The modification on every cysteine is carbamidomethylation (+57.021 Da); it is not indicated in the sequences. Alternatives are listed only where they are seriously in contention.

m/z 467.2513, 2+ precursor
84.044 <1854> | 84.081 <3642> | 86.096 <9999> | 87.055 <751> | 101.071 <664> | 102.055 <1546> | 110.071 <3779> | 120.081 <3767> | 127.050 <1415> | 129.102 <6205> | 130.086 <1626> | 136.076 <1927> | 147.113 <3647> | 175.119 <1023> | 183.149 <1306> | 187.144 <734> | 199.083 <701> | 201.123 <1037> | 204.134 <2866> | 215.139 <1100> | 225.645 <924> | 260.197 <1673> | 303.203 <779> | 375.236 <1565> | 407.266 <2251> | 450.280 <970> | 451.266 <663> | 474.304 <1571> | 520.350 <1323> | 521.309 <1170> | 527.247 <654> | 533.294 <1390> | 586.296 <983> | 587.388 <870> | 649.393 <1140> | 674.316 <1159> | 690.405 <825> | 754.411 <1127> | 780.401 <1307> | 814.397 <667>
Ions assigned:
- y1, 147.113
- y2, 260.197
- y3, 407.266
- y4, 521.309
- b4, 527.247
- b5, 674.316
- y1-H2O, 129.102
- y1-NH3, 130.086
- imm E-H2O, 84.044
- imm K-NH3, 84.081
- imm L/I, 86.096
- imm N, 87.055
- imm Q, 101.071
- imm E, 102.055
- imm F, 120.081
Proposed peptides:
- (ac)-QEINFIK [fairly high, 90%]
Formula: C43H68N10O13
Error: -9.3 ppm

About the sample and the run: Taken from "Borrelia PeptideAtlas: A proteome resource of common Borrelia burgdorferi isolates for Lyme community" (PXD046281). The sample was sourced from Borreliella burgdorferi. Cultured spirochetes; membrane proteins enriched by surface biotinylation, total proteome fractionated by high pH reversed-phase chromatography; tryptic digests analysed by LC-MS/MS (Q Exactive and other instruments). The sample: run type: fraction series; strain: B31-5A4; extract: total proteome, high pH reversed-phase fractionation; fraction: fraction 9.